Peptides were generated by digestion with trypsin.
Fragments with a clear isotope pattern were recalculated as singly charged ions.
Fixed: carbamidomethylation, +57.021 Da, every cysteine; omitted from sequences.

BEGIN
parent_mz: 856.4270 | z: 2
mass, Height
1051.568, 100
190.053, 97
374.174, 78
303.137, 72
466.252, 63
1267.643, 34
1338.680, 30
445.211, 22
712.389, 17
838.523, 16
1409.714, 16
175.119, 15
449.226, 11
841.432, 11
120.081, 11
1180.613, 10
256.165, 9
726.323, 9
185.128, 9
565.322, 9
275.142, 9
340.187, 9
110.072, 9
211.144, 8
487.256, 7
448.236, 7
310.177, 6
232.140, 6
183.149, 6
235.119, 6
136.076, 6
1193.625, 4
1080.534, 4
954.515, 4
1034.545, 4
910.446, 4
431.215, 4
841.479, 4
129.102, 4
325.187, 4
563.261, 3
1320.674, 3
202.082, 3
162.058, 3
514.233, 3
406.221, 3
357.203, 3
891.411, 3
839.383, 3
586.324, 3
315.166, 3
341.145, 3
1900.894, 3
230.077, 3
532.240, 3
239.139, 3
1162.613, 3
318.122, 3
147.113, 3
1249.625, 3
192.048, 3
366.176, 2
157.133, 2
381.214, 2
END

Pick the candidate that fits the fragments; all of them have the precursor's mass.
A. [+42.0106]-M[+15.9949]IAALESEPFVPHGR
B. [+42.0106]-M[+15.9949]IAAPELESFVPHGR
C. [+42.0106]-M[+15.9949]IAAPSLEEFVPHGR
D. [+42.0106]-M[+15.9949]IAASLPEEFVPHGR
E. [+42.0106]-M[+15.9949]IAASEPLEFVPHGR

The peptide is [+42.0106]-M[+15.9949]IAASEPLEFVPHGR (E). How many b and y ions match? 12 for A, 12 for B, 13 for C, 15 for D and 17 for E.

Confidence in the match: confident, 99%
Peaks accounted for: y9 1051.568 | b1 190.053 | b3 374.174 | b2 303.137 | y4 466.252 | y11 1267.643 | y12 1338.680 | b4 445.211 | y6 712.389 | y13 1409.714 | y1 175.119 | y4-NH3 449.226 | y7 841.432 | imm(F) 120.081 | y10 1180.613 | internal IAA 256.165 | internal IA 185.128 | y5 565.322 | a2 275.142 | internal EPL 340.187 | imm(H) 110.072 | internal PL 211.144 | internal PLEF 487.256 | b3-CH4SO 310.177 | y2 232.140 | internal PL-CO 183.149 | internal PH 235.119 | y8 954.515 | y9-NH3 1034.545 | y12-H2O 1320.674 | a1 162.058 | b5-H2O 514.233 | internal PLEFV 586.324 | b5 532.240 | b2-CH4SO 239.139 | y11-H2O 1249.625 | internal IA-CO 157.133 | b4-CH4SO 381.214